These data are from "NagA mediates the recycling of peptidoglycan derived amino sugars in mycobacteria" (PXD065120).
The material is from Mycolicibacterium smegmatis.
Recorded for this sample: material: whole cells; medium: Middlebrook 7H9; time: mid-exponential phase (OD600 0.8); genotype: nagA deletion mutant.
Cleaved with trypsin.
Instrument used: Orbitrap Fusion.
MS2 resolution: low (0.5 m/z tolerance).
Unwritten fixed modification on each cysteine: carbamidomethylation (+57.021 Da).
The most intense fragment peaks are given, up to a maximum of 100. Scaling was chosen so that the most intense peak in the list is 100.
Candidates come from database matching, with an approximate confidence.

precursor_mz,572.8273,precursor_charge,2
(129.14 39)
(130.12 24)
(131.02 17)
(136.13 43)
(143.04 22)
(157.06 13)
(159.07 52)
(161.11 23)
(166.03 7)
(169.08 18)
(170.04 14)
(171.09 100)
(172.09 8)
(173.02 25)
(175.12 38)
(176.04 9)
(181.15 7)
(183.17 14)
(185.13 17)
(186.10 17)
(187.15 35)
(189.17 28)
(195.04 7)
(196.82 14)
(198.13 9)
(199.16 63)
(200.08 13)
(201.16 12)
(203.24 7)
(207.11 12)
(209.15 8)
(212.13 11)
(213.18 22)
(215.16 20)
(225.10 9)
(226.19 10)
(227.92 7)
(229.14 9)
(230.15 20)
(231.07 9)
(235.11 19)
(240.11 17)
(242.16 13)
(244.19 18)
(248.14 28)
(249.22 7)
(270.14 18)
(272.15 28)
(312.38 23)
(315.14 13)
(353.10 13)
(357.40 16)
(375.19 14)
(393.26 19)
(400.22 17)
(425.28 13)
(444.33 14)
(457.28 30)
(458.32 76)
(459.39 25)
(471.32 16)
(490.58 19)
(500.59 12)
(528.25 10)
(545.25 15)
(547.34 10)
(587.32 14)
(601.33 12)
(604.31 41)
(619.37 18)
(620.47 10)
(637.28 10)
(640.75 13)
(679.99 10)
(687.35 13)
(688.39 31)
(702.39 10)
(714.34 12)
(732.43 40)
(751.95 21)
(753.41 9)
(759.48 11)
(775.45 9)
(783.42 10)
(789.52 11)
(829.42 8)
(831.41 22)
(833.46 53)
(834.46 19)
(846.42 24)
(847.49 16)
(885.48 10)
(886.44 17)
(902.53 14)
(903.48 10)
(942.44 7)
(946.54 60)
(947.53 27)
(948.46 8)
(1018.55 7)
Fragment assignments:
171.09  a2
199.16  b2
946.54  y8
833.46  y7
604.31  y5
732.43  y6
175.12  y1
688.39  b6
457.28  y4
272.15  y2
947.53  y8 isotope
312.38  b3
834.46  y7 isotope
400.22  y3
587.32  y5-NH3
181.15  b2-H2O
Ranking:
1) VVLTQFGQPR, 99%
Molecular formula: C52H85N15O14; Mass error: +0.0 ppm; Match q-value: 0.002; Protein's organism: Mycolicibacterium smegmatis